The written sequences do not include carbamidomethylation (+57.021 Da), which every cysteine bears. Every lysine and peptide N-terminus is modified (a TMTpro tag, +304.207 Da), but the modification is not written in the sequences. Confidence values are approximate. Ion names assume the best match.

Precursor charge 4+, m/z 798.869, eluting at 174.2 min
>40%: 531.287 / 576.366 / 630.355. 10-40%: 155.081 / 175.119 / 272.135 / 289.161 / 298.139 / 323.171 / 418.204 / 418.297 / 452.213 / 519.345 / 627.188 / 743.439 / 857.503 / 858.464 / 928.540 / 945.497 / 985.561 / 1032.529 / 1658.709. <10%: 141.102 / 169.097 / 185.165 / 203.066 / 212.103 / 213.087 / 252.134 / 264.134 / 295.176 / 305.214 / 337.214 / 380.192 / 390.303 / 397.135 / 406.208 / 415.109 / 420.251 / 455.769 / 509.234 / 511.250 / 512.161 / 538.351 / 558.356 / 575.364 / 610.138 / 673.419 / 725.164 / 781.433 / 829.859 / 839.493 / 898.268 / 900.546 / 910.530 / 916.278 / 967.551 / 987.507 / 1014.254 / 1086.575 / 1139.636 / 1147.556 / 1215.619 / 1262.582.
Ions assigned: [(175.119, "y1"), (289.161, "y2"), (418.204, "y3"), (531.287, "y4"), (630.355, "y5"), (743.439, "y6"), (858.464, "y7"), (945.497, "y8"), (1032.529, "y9"), (1147.556, "y10"), (1262.582, "y11"), (418.297, "b1"), (519.345, "b2"), (576.366, "b3"), (673.419, "b4"), (857.503, "b6"), (928.540, "b7"), (985.561, "b8"), (1139.636, "b10"), (272.135, "y2-NH3"), (1658.709, "y15-H3PO4"), (829.859, "y15-H3PO4^2"), (558.356, "b3-H2O"), (839.493, "b6-H2O"), (910.530, "b7-H2O"), (967.551, "b8-H2O"), (390.303, "a1"), (900.546, "a7"), (141.102, "int. PA-CO"), (155.081, "int. GP"), (169.097, "int. PA"), (203.066, "int. DS"), (212.103, "int. GPG"), (213.087, "int. PD"), (252.134, "int. GPP"), (298.139, "int. PAE"), (323.171, "int. PGPA"), (452.213, "int. PGPAE"), (610.138, "int. PDS(+79.97)DD"), (725.164, "int. PDS(+79.97)DDD"), (305.214, "cleaved tag")]
First choice: LTGPPSAGPGPAEPDS(+79.97)DDDSSDLVIENR (99%)
Modified residues: phosphorylation on S16
Share of listed intensity explained: 83%
Cleavages seen: 19 of 27
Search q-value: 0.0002
From protein: Partitioning defective 6 homolog alpha (PARD6A, Q9NPB6)
Position in protein: 263-290
Residues the ladder does not order: P5-S6, P9-G10, P11-D17

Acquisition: Sample from Homo sapiens. Sample conditions: method: TMTpro 18-plex, Orbitrap HCD MS2. Protease for the digest: trypsin. Dissociation method: HCD.